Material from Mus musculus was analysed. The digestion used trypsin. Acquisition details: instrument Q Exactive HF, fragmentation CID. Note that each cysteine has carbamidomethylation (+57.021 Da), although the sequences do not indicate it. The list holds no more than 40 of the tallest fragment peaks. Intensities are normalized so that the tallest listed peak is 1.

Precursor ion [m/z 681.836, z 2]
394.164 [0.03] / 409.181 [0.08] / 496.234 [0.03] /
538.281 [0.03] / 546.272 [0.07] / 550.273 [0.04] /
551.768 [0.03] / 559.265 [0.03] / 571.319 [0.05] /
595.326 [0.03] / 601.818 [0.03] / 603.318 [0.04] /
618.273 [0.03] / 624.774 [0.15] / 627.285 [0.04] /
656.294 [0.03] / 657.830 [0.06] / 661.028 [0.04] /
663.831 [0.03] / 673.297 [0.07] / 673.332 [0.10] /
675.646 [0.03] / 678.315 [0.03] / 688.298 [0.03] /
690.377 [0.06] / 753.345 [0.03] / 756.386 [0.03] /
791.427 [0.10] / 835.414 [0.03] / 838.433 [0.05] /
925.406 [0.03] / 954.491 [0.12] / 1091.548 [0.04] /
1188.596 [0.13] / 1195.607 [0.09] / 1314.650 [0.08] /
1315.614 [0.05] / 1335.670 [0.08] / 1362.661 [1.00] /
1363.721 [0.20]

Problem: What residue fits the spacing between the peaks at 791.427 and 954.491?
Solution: Peak-to-peak difference 163.064; matches tyrosine (Y), residue mass 163.063.

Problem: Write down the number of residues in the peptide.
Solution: The peptide has 12 residues.

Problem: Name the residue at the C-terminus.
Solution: Arginine, symbol R.

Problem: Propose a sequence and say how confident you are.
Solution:
1. SSPHYTTLTEAR | 0.99

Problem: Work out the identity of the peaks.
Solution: [(690.377, "y6"), (791.427, "y7"), (954.491, "y8"), (1091.548, "y9"), (546.272, "y9^2"), (1188.596, "y10"), (409.181, "b4"), (673.297, "b6"), (559.265, "b10^2"), (571.319, "y5-H2O"), (673.332, "precursor-NH3^2"), (1362.661, "precursor")]

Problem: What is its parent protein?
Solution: Alpha-mannosidase 2 (Man2a1, P27046), residues 548 to 559.

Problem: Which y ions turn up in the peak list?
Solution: y6, y7, y8, y9 and y10.

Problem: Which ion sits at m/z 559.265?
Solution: The ion at m/z 559.265 is b10^2, corresponding to the first 10 residues (SSPHYTTLTE), charge 2+.

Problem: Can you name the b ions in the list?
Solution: b4, b6 and b10.